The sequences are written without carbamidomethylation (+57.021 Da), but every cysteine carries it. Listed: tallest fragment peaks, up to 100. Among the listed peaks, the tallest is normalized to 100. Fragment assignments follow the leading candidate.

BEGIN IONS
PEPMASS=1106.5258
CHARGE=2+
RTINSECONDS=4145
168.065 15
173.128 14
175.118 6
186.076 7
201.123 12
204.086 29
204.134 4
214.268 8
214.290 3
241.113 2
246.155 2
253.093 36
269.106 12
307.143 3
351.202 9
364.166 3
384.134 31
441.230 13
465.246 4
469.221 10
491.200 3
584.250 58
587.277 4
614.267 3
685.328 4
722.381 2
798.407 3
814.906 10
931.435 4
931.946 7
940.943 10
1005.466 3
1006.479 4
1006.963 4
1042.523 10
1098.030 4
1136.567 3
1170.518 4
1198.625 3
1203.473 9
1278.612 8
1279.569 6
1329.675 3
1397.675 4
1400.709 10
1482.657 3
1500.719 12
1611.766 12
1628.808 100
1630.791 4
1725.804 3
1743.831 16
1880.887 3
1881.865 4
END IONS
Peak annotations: a2 = 173.128, b2 = 201.123, y2 = 204.134, internal-MH-28 = 241.113, internal-HD = 253.093, internal-MH = 269.106, y3 = 351.202, internal-MHD = 384.134, a4 = 441.230, y4 = 465.246, b4 = 469.221, b5 = 584.250, internal-PMAMR = 587.277, y6 = 685.328, y7 = 798.407, y14(2+) = 814.906, b16(2+) = 931.435, y16-18(2+) = 931.946, y16(2+) = 940.943, y17(2+) = 1006.479, y9 = 1042.523, b10 = 1170.518, y10 = 1198.625, y11 = 1329.675, y12 = 1400.709, y14-17 = 1611.766, y14 = 1628.808, y15-18 = 1725.804, y15 = 1743.831, y16 = 1880.887
Candidate: SIMHDPMAMRPFLGYNFGK
Probability correct: 0.99
Mods: none | Elemental formula: C100H150N26O25S3 | Precursor mass error: -2.6 ppm | Explained intensity: 74% | Backbone bonds with an ion: 13 of 18 | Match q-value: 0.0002 | Species: Dreissena polymorpha | Order not shown by the fragments: S1-I2, P6-M7, P11-F12, G14-Y15, G18-K19

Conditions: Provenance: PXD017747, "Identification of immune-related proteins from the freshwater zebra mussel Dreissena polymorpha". Sample origin: Dreissena polymorpha. enzyme=trypsin. Note that the instrument was Q Exactive HF.